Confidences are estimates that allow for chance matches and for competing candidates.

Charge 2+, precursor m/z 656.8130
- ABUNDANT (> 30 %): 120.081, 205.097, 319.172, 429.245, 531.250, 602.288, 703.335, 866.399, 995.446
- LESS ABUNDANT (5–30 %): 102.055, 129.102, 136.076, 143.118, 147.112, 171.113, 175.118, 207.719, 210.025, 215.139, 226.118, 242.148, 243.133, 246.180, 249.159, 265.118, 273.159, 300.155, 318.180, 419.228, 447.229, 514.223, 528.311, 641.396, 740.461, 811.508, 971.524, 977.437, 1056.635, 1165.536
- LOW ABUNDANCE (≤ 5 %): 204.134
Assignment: FGLEYTAPDGSR
Confidence: high
Molecular formula: C58H85N15O20
Calculated monoisotopic mass: 1311.6095 Da
Explained intensity: 71%
Backbone bonds with an ion: 9 of 11
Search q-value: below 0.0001
Protein: Threonine--tRNA ligase (thrS, A0A9R0UAJ9)
Location: 504-515
Organism: Amycolatopsis mediterranei
Precursor neutral mass: 1311.611 Da
Residues whose order the peaks leave open: P8-D9, G10-S11
Fragment matches: 175.118 -> y1 +R, 319.172 -> y3 +GS, 531.250 -> y5 +PD, 602.288 -> y6 +A, 703.335 -> y7 +T, 866.399 -> y8 +Y, 995.446 -> y9 +E, 1165.536 -> y11 +GL, 205.097 -> b2 +FG, 318.180 -> b3 +L, 514.223 -> y5-NH3, 977.437 -> y9-H2O, 143.118 -> int. GL-CO, 171.113 -> int. GL, 215.139 -> int. LE-CO, 243.133 -> int. LE, 265.118 -> int. YT, 300.155 -> int. GLE, 102.055 -> immonium E, 120.081 -> immonium F, 136.076 -> immonium Y

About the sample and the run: The sample was taken from Amycolatopsis mediterranei S699. Sample details: material: cells. Peptides were generated by digestion with trypsin. Acquired on Q Exactive.